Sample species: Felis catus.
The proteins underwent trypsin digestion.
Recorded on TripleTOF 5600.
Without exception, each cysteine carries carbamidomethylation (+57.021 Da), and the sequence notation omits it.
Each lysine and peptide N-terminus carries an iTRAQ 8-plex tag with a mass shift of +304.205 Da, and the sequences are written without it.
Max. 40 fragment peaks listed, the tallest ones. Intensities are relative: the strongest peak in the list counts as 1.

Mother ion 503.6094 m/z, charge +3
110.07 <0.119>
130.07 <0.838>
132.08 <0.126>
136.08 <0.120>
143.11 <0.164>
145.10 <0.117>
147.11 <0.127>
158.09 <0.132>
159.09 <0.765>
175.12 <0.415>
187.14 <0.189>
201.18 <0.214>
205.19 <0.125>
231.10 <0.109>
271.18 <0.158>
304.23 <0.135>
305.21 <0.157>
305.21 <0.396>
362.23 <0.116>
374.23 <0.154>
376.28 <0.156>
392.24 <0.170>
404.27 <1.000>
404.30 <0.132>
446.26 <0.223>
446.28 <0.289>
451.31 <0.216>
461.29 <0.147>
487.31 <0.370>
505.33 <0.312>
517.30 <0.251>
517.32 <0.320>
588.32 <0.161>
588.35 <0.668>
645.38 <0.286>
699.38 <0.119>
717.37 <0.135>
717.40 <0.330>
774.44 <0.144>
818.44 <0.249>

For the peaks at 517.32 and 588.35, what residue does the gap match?
The residue matching the gap of 71.03 is alanine (A), residue mass 71.04.

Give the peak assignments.
175.12 y1; 446.28 y4; 517.32 y5; 588.35 y6; 717.40 y7; 818.44 y8; 404.27 b1; 505.33 b2; 158.09 y1-NH3; 271.18 y2-NH3; 699.38 y7-H2O; 487.31 b2-H2O; 774.44 b4-H2O; 376.28 a1; 159.09 immonium W

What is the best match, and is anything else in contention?
VTWTEAAGTIR (very strong)

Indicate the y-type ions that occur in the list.
y1, y4, y5, y6, y7 and y8.

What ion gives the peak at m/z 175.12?
Assignment for m/z 175.12: y1, i.e. the last residue (R), charge 1+.

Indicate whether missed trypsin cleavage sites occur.
Count: 0.